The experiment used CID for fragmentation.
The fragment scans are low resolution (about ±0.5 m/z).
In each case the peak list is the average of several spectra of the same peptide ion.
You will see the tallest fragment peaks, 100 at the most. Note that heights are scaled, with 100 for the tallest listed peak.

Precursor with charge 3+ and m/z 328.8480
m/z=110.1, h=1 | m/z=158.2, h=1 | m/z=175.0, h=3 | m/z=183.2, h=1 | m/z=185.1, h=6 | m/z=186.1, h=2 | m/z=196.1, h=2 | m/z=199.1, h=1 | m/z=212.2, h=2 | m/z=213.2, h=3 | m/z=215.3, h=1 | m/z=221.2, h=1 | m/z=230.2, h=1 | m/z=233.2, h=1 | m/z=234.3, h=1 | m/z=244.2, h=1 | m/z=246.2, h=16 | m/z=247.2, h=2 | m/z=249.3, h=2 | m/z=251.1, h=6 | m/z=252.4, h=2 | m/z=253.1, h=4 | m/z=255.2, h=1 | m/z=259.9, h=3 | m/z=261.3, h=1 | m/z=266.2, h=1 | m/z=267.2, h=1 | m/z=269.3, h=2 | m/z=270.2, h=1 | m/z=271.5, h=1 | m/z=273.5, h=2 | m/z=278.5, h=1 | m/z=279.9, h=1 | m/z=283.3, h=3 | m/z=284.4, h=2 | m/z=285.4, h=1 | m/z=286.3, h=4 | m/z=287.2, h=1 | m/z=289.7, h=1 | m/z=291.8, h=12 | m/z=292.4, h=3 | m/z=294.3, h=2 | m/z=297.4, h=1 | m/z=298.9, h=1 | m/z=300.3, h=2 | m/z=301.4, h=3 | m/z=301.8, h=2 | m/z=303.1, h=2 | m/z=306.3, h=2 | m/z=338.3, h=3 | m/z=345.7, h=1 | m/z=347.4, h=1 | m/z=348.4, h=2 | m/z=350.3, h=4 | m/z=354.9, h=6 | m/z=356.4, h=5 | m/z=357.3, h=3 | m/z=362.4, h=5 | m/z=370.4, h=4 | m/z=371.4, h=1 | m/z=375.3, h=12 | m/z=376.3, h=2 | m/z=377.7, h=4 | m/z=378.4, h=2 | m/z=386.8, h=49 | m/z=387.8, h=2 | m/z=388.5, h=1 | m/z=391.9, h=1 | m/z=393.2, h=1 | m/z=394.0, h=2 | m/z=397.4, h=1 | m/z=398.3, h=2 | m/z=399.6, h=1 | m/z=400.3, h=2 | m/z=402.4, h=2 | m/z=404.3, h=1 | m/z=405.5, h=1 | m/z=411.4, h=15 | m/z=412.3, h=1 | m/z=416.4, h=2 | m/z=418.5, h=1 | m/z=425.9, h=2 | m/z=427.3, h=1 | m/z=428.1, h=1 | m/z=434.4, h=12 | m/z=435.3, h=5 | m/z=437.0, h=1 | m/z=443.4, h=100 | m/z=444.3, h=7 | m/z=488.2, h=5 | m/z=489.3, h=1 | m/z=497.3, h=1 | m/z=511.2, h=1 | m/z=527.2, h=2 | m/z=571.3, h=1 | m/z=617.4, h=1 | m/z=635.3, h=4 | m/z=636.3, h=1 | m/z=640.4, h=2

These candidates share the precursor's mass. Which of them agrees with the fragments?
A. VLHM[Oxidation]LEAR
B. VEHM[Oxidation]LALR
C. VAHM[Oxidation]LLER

A, that is, VLHM[Oxidation]LEAR. Matched b and y ions by option: 14 for A, 5 for B and 4 for C.

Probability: 99%
Annotation:
175.0,y1
185.1,a2
213.2,b2
246.2,y2
350.3,b3
370.4,b6++
375.3,y3
376.3,y3 13C
386.8,y6++
434.4,y7-H2O++
443.4,y7++
488.2,y4
489.3,y4 13C
635.3,y5
636.3,y5 13C